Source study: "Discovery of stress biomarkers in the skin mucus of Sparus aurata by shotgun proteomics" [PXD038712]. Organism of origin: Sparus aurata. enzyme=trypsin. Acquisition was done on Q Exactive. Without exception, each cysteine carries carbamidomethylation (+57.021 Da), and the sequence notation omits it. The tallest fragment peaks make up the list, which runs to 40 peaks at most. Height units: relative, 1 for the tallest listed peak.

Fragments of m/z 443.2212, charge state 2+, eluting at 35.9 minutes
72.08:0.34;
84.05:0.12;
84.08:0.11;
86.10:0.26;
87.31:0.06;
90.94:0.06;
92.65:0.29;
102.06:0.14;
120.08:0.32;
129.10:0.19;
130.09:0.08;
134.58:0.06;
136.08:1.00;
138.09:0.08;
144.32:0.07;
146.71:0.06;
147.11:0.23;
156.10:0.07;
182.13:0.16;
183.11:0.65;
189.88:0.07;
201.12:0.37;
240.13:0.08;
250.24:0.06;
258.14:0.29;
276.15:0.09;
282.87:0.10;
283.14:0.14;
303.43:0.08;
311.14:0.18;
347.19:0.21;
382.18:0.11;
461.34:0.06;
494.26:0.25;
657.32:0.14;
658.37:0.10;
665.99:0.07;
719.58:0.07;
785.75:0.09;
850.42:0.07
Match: EVYFAEK
Confidence: 0.99
Mods: none
Monoisotopic mass: 884.4280 Da
Precursor error: -0.2 ppm
Matched intensity: 62%
Source protein: LIM zinc-binding domain-containing protein (crip1, A0A671YX93)
Position in protein: 10-16
Organism: Sparus aurata
Residues the ladder does not order: E1-V2
Peaks accounted for: 72.08 -> V immonium | 84.05 -> E-H2O immonium | 84.08 -> K-NH3 immonium | 102.06 -> a1 | 120.08 -> F immonium | 129.10 -> y1-H2O | 130.09 -> y1-NH3 | 136.08 -> Y immonium | 147.11 -> y1 | 201.12 -> a2 | 258.14 -> y2-H2O | 276.15 -> y2 | 283.14 -> int YF-CO | 311.14 -> int YF | 347.19 -> y3 | 382.18 -> int YFA | 494.26 -> y4 | 657.32 -> y5